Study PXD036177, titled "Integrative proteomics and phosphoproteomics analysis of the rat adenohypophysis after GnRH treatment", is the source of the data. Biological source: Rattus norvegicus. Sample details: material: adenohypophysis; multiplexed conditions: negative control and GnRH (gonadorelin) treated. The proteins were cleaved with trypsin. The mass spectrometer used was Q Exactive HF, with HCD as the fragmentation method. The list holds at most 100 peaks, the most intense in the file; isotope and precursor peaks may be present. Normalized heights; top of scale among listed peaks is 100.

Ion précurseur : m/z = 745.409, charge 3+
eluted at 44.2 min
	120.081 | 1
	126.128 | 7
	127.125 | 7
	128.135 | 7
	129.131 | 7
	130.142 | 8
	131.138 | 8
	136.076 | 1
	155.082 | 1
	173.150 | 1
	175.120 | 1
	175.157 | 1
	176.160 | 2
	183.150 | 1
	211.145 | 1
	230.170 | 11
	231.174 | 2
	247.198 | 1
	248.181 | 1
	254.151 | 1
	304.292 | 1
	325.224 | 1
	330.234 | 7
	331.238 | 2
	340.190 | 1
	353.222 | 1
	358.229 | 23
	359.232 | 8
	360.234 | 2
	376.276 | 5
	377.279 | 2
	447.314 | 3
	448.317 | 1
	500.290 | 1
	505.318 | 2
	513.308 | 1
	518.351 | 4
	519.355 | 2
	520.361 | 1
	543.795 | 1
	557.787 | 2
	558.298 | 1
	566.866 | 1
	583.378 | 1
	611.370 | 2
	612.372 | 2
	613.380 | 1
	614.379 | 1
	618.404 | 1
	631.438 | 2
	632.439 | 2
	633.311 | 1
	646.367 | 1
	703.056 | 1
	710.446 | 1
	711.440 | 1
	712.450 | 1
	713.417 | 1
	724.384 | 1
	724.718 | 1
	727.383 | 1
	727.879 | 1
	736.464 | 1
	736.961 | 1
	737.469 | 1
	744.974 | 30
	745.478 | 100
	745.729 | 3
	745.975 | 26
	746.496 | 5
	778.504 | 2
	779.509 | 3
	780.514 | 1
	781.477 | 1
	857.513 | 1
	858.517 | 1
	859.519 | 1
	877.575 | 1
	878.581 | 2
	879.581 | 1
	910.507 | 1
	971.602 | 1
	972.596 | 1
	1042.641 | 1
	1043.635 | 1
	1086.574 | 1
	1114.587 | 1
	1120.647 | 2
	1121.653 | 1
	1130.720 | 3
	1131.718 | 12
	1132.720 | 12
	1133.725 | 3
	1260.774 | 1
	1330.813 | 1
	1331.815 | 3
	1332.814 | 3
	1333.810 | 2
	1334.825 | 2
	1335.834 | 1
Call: [TMT6plex]-GRDEEQGIPLEYLEK[TMT6plex]
Assignment confidence: 0.90
Alternative assignments: none close
Modifications: a TMT 6/10/11-plex tag on the N-terminus and a TMT 6/10/11-plex tag on K15
Intensity explained: 20%
Backbone bonds with an ion: 6 of 14
Protein match: Deoxycytidine kinase (Dck, P48769)
Measured neutral mass: 2233.205 Da
Order taken from the database: G1-I8, P9-L10
Identified fragments:
126.128,tag reporter
127.125,tag reporter
128.135,tag reporter
129.131,tag reporter
130.142,tag reporter
131.138,tag reporter
136.076,imm. Y
230.170,tag ion
231.174,tag ion+i
376.276,y1
377.279,y1+i
505.318,y2
557.787,b8^2
618.404,y3
727.383,b11^2
727.879,b11^2+i
781.477,y4
910.507,y5
1086.574,a8
1114.587,b8
1120.647,y7
1121.653,y7+i
Probably mixed in: [TMT6plex]-QPGVVFIAAK[TMT6plex] [z=2] - y2 447.314, y3 518.351, b4 611.370, y4 631.438, b5 710.446, y5 778.504, b6 857.513, y6 877.575, y9 1130.720